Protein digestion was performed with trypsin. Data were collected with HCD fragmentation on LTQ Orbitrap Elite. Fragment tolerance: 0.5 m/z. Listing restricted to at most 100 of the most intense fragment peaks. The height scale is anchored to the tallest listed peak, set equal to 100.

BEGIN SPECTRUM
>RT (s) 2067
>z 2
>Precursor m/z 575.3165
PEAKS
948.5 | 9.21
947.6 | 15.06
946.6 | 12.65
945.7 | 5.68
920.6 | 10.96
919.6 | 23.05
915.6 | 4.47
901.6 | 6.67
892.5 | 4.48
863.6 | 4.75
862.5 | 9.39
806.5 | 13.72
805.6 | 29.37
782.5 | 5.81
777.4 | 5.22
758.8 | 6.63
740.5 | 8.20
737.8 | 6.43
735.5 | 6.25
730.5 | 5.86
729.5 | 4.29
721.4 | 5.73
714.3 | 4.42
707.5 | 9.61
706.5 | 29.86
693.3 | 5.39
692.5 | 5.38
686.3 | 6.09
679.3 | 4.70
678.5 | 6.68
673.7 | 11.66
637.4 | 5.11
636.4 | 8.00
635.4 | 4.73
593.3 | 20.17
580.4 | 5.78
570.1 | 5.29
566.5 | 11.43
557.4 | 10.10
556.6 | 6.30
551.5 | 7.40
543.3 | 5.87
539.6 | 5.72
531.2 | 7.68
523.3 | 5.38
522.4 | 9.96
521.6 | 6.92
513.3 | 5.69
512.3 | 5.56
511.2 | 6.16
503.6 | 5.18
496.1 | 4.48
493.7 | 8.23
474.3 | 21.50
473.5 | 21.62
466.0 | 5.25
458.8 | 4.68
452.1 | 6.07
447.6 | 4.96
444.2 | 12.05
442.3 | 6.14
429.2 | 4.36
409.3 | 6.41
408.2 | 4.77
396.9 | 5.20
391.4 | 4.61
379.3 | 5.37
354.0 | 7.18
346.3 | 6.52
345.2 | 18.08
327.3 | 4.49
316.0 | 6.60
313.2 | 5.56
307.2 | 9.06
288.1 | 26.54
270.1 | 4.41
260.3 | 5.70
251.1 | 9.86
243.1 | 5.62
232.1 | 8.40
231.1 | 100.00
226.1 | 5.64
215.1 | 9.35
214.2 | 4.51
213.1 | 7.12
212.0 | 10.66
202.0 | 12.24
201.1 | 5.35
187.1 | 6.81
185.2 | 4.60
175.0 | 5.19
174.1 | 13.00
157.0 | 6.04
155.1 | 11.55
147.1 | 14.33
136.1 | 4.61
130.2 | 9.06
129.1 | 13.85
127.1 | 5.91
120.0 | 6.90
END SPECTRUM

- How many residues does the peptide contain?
  Number of residues: 12.

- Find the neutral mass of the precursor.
  1148.618 Da, the result of (m/z minus 1.00728) times 2.

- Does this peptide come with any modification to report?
  No reportable modification.

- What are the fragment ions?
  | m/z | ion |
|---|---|
| 231.1 | y(2)+ +PD |
| 288.1 | y(3)+ +G |
| 345.2 | y(4)+ +G |
| 444.2 | y(5)+ +V |
| 557.4 | y(6)+ +L |
| 251.1 | b(2)+ +HL |
| 522.4 | b(5)+ +LTG |
| 593.3 | b(6)+ +A |
| 706.5 | b(7)+ +L |
| 805.6 | b(8)+ +V |
| 862.5 | b(9)+ +G |
| 919.6 | b(10)+ +G |
| 901.6 | b(10)-H2O+ |
| 678.5 | a(7)+ |
| 566.5 | prec-H2O++ |
| 707.5 | b(7)+ isotope |
| 806.5 | b(8)+ isotope |
| 863.6 | b(9)+ isotope |
| 920.6 | b(10)+ isotope |

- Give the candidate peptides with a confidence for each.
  {"HLLTGALVGGPD": "99%"}